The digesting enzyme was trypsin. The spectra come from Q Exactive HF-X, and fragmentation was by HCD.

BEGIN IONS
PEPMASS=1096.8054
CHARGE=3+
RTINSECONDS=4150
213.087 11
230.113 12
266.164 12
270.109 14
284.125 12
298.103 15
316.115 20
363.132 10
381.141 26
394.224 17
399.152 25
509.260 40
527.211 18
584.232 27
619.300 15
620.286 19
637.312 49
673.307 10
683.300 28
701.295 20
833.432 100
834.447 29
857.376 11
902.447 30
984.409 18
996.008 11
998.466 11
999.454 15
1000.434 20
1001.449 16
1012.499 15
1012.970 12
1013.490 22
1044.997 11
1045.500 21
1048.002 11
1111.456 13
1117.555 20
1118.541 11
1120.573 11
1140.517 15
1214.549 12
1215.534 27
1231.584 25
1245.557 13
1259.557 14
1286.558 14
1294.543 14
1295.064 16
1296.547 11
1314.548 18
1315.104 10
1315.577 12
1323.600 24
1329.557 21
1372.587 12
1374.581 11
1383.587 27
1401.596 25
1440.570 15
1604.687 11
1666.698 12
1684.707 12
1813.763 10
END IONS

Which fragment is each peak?
833.432 y7; 637.312 y5; 509.260 y4; 902.447 y8-H3PO4; 683.300 b7-H2O; 1215.534 y10; 584.232 b6-H2O; 1383.587 b13-H2O; 1401.596 b13; 399.152 b4-H2O; 1231.584 y11-H3PO4; 1323.600 y24-H3PO4²⁺; 1329.557 y11; 316.115 b3; 1000.434 y8; 1117.555 y10-H3PO4; 701.295 b13²⁺; 620.286 y5-NH3; 527.211 b5-H2O; 1314.548 b12; 394.224 y3; 619.300 y5-H2O; 298.103 b3-H2O; 1440.570 y12-NH3; 1286.558 a12; 1294.543 y22²⁺; 1245.557 y22-H3PO4²⁺; 1111.456 y9-NH3; 1372.587 y24²⁺; 1666.698 b16-H2O; 230.113 internal-TQ; 284.125 internal-PAD; 1684.707 b16; 266.164 y2; 1604.687 y13; 1296.547 b12-H2O; 1813.763 b17-H2O

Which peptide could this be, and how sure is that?
EGETQGVAFEHESPADFQNSQS[+79.9663]PVQDQDK[+4.0251]
Match confidence: firm

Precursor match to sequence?
The error is +3.5 ppm relative to the theoretical m/z of 1096.8016.

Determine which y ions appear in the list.
y2, y3, y4, y5, y7, y8, y10, y11, y13, y22 and y24.